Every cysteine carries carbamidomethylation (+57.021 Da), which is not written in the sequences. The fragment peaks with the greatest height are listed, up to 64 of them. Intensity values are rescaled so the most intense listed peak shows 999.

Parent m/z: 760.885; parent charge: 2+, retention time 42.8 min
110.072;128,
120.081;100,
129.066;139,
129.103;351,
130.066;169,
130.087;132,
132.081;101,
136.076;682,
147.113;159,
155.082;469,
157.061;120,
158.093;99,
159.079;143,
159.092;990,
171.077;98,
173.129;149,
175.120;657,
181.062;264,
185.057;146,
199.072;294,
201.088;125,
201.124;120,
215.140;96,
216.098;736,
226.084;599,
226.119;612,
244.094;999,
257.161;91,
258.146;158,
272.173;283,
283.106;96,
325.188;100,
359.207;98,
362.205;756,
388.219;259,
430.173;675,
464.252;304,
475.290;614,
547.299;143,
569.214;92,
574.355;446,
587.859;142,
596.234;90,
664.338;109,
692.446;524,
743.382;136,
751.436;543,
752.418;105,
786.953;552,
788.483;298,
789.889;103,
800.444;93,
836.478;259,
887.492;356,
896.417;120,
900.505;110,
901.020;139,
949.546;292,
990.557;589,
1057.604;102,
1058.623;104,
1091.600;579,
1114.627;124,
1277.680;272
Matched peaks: y1-H2O = 129.10 | y1-NH3 = 130.09 | y1 = 147.11 | immonium W = 159.09 | int. LS-CO = 173.13 | int. LS = 201.12 | int. TI = 215.14 | a2 = 216.10 | b2-H2O = 226.08 | b2 = 244.09 | y2-H2O = 257.16 | y2-NH3 = 258.15 | y3 = 362.21 | b3 = 430.17 | y4 = 475.29 | y5 = 574.36 | y7 = 788.48 | y9 = 990.56 | y10 = 1091.60 | y11 = 1277.68
Peptide: NEWTSDTIVLSQK (99%)
Elemental formula: C66H105N17O24
Theoretical neutral mass: 1519.7518 Da
Matched intensity: 48%
Precursor neutral mass: 1519.755 Da
Stretches of unproven order: N1-E2, S5-D6, T7-I8, S11-Q12

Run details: The sample analysed here came from Homo sapiens. Method used for fragmentation: HCD.